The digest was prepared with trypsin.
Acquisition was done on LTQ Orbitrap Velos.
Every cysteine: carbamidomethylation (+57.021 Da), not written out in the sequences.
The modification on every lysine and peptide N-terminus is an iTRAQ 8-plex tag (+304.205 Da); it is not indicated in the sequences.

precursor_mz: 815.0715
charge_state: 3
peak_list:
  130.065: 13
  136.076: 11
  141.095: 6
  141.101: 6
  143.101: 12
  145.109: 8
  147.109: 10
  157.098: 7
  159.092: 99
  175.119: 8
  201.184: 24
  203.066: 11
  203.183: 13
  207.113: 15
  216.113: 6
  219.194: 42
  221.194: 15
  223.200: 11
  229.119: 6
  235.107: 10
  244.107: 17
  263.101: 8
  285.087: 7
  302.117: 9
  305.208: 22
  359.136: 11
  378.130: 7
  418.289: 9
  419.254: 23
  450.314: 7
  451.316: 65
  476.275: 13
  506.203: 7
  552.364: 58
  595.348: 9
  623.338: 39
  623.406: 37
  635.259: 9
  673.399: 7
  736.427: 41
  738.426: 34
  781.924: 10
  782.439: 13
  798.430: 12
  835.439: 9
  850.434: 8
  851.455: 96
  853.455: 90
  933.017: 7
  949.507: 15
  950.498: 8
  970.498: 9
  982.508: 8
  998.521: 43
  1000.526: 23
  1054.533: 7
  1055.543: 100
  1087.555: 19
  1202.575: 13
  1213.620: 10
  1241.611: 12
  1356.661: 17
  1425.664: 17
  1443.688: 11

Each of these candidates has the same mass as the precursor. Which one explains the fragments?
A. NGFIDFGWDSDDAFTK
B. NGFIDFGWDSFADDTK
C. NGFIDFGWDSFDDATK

Choice C, NGFIDFGWDSFDDATK. Matched b and y ions stand at 15 for A, 16 for B and 18 for C.

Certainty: 99%
What each peak is:
- 159.092: immonium W
- 203.066: int. DS
- 207.113: int. SF-CO
- 216.113: int. GW-CO
- 229.119: int. ID
- 235.107: int. SF
- 244.107: int. GW
- 263.101: int. DF
- 359.136: int. GWD
- 378.130: int. FDD
- 419.254: b1
- 451.316: y1
- 476.275: b2
- 506.203: int. DFGW
- 552.364: y2
- 595.348: a3
- 623.338: b3
- 623.406: y3
- 736.427: b4
- 738.426: y4
- 835.439: y5-H2O
- 851.455: b5
- 853.455: y5
- 982.508: y6-H2O
- 998.521: b6
- 1000.526: y6
- 1055.543: b7
- 1087.555: y7
- 1202.575: y8
- 1213.620: a8
- 1241.611: b8
- 1356.661: b9
- 1425.664: b10-H2O
- 1443.688: b10